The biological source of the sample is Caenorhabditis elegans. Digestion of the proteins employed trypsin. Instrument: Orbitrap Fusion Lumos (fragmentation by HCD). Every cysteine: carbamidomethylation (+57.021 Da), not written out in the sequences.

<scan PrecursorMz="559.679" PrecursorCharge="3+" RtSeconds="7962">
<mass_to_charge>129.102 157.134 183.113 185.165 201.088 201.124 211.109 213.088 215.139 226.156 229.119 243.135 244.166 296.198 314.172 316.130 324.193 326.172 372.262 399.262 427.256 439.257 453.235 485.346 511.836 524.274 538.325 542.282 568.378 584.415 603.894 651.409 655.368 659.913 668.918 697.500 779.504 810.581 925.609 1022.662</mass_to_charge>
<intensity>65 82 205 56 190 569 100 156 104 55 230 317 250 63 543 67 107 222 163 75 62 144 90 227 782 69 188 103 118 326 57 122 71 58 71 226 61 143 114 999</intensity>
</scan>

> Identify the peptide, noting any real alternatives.
EVIEAIPDLLVIKPK
Reliability: 99%
Competing matches: none in contention

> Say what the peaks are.
  129.102 y1-H2O
  201.088 internal EA
  201.124 a2
  211.109 b2-H2O
  213.088 internal PD
  215.139 internal IE-CO
  226.156 y2-H2O
  229.119 b2
  243.135 internal IE
  244.166 y2
  314.172 internal IEA
  324.193 b3-H2O
  326.172 internal IPD
  372.262 y3
  427.256 internal IEAI
  439.257 internal IPDL
  453.235 b4-H2O
  485.346 y4
  511.836 y9++
  524.274 b5-H2O
  538.325 internal PDLLV
  542.282 b5
  568.378 y10++
  584.415 y5
  603.894 y11++
  651.409 internal PDLLVI
  655.368 b6
  697.500 y6
  810.581 y7
  925.609 y8
  1022.662 y9